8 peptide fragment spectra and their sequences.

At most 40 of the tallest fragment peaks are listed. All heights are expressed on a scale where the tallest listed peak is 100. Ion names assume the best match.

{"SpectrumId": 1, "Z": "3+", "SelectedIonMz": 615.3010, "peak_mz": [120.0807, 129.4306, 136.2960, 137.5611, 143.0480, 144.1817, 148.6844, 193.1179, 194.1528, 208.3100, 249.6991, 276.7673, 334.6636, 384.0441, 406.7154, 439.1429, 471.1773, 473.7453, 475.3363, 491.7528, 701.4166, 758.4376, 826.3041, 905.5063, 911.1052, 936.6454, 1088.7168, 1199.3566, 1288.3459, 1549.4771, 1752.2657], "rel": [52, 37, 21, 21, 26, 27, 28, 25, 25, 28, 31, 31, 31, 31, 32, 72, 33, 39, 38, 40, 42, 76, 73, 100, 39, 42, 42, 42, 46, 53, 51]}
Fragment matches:
120.0807: Imm-F
701.4166: y_7
758.4376: y_8
826.3041: b_7
905.5063: y_9
Candidate: FSQM[+15.9949]NSDLFGGVDAIVK
Assignment confidence: 90%
Calculated mass: 1842.8822 Da; Error: -0.6 ppm; Neutral mass: 1842.881 Da

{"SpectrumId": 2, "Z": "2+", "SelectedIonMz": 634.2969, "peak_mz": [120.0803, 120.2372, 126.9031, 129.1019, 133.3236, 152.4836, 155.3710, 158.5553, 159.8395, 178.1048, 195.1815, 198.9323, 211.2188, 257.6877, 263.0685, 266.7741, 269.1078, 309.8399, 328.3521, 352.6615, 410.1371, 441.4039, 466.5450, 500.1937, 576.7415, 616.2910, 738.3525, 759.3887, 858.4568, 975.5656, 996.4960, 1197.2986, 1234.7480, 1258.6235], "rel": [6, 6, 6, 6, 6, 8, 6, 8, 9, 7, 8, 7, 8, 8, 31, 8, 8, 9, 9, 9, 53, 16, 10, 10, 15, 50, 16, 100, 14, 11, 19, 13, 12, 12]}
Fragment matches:
120.0803: Imm-F
129.1019: y_1-H2O
263.0685: b_2
410.1371: b_3
759.3887: y_7
858.4568: y_8
Candidate: M[+15.9949]DFVPDESAIK
Assignment confidence: 90%
Calculated mass: 1266.5802 Da; Error: -0.8 ppm; Neutral mass: 1266.579 Da

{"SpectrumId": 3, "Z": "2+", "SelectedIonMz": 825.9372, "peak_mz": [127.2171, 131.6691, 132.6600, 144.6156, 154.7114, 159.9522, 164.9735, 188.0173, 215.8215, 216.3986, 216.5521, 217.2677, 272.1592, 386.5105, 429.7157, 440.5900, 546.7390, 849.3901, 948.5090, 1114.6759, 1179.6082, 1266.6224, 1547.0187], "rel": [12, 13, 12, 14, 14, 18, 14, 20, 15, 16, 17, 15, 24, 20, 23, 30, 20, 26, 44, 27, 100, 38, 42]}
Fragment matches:
272.1592: b_3
948.5090: y_9
1179.6082: y_12
1266.6224: y_13
Candidate: LSALSGSSPVVNFGTSK
Assignment confidence: 90%
Calculated mass: 1649.8625 Da; Error: -1.6 ppm; Neutral mass: 1649.860 Da

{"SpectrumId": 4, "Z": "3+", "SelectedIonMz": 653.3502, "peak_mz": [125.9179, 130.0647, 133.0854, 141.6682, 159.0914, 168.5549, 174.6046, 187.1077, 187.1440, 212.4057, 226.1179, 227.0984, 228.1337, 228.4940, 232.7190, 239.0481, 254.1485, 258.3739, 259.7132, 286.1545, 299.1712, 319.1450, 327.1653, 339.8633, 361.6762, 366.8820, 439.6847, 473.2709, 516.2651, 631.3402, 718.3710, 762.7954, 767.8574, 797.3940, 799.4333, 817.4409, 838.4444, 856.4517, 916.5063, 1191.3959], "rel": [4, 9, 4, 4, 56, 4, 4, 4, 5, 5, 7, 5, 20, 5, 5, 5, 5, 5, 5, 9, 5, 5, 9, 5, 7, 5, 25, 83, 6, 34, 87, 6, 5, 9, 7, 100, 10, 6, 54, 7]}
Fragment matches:
159.0914: Imm-W
187.1077: int(VS)
226.1179: int(PQ)
228.1337: b_2
286.1545: int(WV)
299.1712: b_3
327.1653: int(TPQ)
473.2709: y_4
631.3402: y_6
718.3710: y_7
799.4333: y_8-H2O
817.4409: y_8
838.4444: b_9-H2O
856.4517: b_9
916.5063: y_9
Candidate: VQASIAANTWVVSGTPQTK
Assignment confidence: 90%
Calculated mass: 1957.0269 Da; Error: +1.0 ppm; From protein: Nascent polypeptide-associated complex subunit beta (At1g73230, Q9CAT7); Protein positions: 73-91; Organism: Arabidopsis thaliana; Neutral mass: 1957.029 Da

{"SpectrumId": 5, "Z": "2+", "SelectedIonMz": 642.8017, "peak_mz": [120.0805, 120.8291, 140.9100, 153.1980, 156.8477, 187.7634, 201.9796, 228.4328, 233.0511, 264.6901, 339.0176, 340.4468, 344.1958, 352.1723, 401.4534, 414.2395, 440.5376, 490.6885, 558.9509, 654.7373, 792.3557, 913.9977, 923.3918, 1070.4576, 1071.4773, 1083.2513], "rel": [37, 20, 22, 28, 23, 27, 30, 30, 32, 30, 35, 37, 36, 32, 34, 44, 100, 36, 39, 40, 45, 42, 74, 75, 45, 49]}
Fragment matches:
120.0805: Imm-F
344.1958: b_3-H2O
792.3557: y_6
923.3918: y_7
1070.4576: y_8
Candidate: LTFMDELMER
Assignment confidence: 90%
Calculated mass: 1283.5890 Da; Error: -0.1 ppm; Neutral mass: 1283.589 Da

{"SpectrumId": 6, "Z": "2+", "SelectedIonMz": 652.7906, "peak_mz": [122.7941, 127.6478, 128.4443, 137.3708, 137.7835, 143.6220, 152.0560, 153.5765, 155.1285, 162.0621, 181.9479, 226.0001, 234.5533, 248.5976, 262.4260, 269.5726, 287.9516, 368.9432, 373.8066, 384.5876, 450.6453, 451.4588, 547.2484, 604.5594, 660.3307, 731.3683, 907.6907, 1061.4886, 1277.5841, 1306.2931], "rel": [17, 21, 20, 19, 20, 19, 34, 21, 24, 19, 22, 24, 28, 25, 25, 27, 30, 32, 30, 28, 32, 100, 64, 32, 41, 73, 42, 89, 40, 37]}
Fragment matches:
547.2484: y_4
660.3307: y_5
731.3683: y_6
1061.4886: y_9
Candidate: DQSNEAIEQDR
Assignment confidence: 90%
Calculated mass: 1303.5640 Da; Error: +2.0 ppm; Neutral mass: 1303.567 Da

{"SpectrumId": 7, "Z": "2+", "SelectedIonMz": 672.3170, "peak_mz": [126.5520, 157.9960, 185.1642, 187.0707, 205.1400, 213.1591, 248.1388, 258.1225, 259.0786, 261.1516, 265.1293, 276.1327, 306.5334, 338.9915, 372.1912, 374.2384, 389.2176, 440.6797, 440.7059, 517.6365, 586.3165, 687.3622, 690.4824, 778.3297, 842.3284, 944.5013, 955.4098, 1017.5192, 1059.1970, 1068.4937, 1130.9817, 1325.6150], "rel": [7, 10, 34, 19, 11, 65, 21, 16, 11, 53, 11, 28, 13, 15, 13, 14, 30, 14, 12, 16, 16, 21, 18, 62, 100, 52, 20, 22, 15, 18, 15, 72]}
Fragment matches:
248.1388: a_2
258.1225: b_2-H2O
276.1327: b_2
372.1912: b_3-NH3
389.2176: b_3
778.3297: y_8-CH4SO
842.3284: y_8
955.4098: y_9
1068.4937: y_10
Candidate: QFLISSM[+15.9949]SGDSR
Assignment confidence: 90%
Calculated mass: 1342.6187 Da; Error: +0.5 ppm; Neutral mass: 1342.619 Da

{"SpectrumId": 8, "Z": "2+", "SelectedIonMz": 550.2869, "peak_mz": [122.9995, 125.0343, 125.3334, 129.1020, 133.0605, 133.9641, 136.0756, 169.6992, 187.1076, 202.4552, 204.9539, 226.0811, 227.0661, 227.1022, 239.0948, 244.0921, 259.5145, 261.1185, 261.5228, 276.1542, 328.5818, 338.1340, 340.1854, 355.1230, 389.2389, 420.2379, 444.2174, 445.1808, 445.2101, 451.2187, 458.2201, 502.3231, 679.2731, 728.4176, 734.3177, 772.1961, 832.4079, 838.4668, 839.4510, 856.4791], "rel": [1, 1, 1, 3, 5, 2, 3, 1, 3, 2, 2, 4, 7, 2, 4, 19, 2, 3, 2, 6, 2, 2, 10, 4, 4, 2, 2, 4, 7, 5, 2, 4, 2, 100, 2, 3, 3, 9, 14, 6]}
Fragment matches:
129.1020: y_1-H2O
226.0811: b_2-H2O
227.0661: b_2-NH3
227.1022: int(PE)
244.0921: b_2
276.1542: y_2
340.1854: int(PEL)
355.1230: b_3-NH3
389.2389: y_3
502.3231: y_4
728.4176: y_6
838.4668: y_7-H2O
839.4510: y_7-NH3
856.4791: y_7
Candidate: DQQPELLEK
Assignment confidence: 99%
Calculated mass: 1098.5557 Da; Error: +3.2 ppm; Neutral mass: 1098.559 Da

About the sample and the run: Derived from Arabidopsis thaliana. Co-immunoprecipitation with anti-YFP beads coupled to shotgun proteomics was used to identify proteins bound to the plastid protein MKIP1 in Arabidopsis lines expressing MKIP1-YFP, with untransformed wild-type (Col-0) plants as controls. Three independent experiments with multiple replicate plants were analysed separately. Digestion enzyme: trypsin. Note that the instrument was Q Exactive. Note that fragments of known charge are reported as if singly charged.